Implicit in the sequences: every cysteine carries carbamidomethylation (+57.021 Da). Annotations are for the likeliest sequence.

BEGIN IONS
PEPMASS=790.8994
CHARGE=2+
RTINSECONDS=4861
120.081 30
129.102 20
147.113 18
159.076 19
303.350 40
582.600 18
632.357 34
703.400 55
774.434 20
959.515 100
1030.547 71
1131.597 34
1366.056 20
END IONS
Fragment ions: y1+ = 147.113 | y6+ = 632.357 | y7+ = 703.400 | y8+ = 774.434 | y10+ = 959.515 | y11+ = 1030.547 | y12+ = 1131.597 | b2+ = 159.076 | y1-H2O+ = 129.102 | immonium F = 120.081
Assignment: SASGFTAGQAAVSVEAK 99%
Modifications: none
Formula: C67H109N19O25
Calculated mass: 1579.7842 Da
Precursor error: +0.0 ppm
Bonds covered: 8 of 16

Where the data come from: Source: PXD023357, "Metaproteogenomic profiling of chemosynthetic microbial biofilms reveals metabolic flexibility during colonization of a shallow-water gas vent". Conditions of this sample: organism: microbial mat metagenome (Epsilon- and Gammaproteobacteria); material: filamentous microbial biofilm; setting: shallow-water marine gas vent, about 3 m depth; extract: total protein, Laemmli buffer and urea, in-gel trypsin digest; method: label-free nanoLC-MS/MS, C18, Q Exactive HF, data-dependent acquisition. Proteolysis: trypsin.